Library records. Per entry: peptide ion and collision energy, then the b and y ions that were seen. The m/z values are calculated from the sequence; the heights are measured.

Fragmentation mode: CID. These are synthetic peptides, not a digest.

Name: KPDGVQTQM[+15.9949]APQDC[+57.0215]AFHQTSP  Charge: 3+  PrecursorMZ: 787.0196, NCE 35
226.155 1 b2; 249.140 1 b5 2+; 285.138 1 y5 2+; 304.150 1 y3; 313.169 1 b6 2+; 341.182 2 b3; 394.190 1 y7 2+; 398.203 1 b4
432.209 1 y4; 474.206 1 y8 2+; 497.272 3 b5; 501.240 2 b9 2+; 536.758 5 b10 2+; 569.268 5 y5; 585.285 2 b11 2+; 625.330 3 b6
644.275 10 y11 2+; 649.314 10 b12 2+; 679.793 1 y12 2+; 706.827 4 b13 2+; 716.336 4 y6; 726.378 3 b7; 753.311 4 y13 2+; 817.340 1 y14 2+
822.361 3 b15 2+; 854.437 2 b8; 895.895 3 b16 2+; 931.893 1 y16 2+; 947.404 2 y8; 964.425 4 b17 2+; 981.428 1 y17 2+; 1001.472 4 b9
1009.938 2 y18 2+; 1028.454 5 b18 2+; 1062.431 3 y9; 1067.452 1 y19 2+; 1072.509 10 b10; 1078.978 37 b19 2+; 1122.494 100 b20 2+; 1169.562 1 b11
1190.490 1 y10; 1287.542 4 y11; 1297.620 3 b12; 1358.579 1 y12; 1412.647 1 b13; 1505.615 1 y13; 1572.678 1 b14; 1633.673 1 y14
1790.784 1 b16

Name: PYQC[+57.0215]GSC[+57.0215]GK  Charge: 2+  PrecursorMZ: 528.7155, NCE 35
204.134 8 y2; 226.102 2 y4 2+; 261.123 22 b2; 364.165 27 y3; 389.182 23 b3; 451.197 16 y4; 480.189 46 y8 2+; 508.218 100 y5
549.213 18 b4; 668.249 35 y6; 693.266 9 b6; 796.308 71 y7; 853.297 13 b7; 910.318 15 b8; 959.371 27 y8

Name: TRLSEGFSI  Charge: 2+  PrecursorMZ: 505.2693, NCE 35
219.134 53 y2; 258.156 7 b2; 294.161 1 b5 2+; 322.672 1 b6 2+; 366.202 4 y3; 371.240 4 b3; 396.206 5 b7 2+; 423.224 6 y4
439.722 53 b8 2+; 454.745 1 y8 2+; 458.272 7 b4; 552.266 5 y5; 587.315 17 b5; 639.298 3 y6; 644.336 7 b6; 752.383 10 y7
791.405 100 b7; 878.437 46 b8; 908.484 1 y8

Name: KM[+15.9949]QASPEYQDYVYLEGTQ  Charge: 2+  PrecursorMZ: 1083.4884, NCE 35
305.146 1 y3; 404.196 1 b3; 434.188 14 y4; 475.233 7 b4; 540.245 1 b9 2+; 547.272 21 y5; 562.265 25 b5; 659.318 1 b6
679.290 1 b11 2+; 710.336 43 y6; 728.824 3 b12 2+; 788.361 16 b7; 809.404 11 y7; 810.356 11 b13 2+; 866.898 6 b14 2+; 931.419 42 b15 2+
951.424 31 b8; 959.930 5 b16 2+; 972.467 8 y8; 1010.454 59 b17 2+; 1087.494 1 y9; 1194.510 21 b10; 1215.553 10 y10; 1357.573 24 b11
1378.616 8 y11; 1456.641 100 b12; 1507.659 1 y12; 1604.712 27 y13; 1619.705 40 b13; 1691.744 8 y14; 1732.789 38 b14; 1762.781 1 y15
1861.831 22 b15; 1890.839 2 y16; 1918.853 4 b16

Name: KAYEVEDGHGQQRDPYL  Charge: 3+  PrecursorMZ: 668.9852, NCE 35
200.139 1 b2; 295.165 5 y2; 296.160 1 b5 2+; 332.177 1 y5 2+; 363.203 2 b3; 392.218 21 y3; 396.206 1 y6 2+; 418.195 1 b7 2+
460.235 1 y7 2+; 488.746 3 y8 2+; 492.245 7 b4; 507.245 7 y4; 515.235 14 b9 2+; 543.746 4 b10 2+; 557.275 12 y9 2+; 585.786 54 y10 2+
591.314 6 b5; 607.775 7 b11 2+; 643.300 25 y11 2+; 663.346 3 y5; 707.821 10 y12 2+; 720.356 7 b6; 749.855 5 b13 2+; 757.355 24 y13 2+
791.405 11 y6; 807.369 62 b14 2+; 821.876 15 y14 2+; 835.383 27 b7; 855.895 10 b15 2+; 892.405 6 b8; 903.408 65 y15 2+; 919.463 6 y7
937.427 20 b16 2+; 938.927 100 y16 2+; 976.485 28 y8; 1029.464 3 b9; 1086.485 1 b10; 1113.544 2 y9; 1170.565 6 y10; 1214.544 1 b11
1285.592 4 y11; 1342.602 1 b12; 1414.635 3 y12; 1498.703 1 b13; 1513.703 1 y13; 1613.730 1 b14; 1642.746 1 y14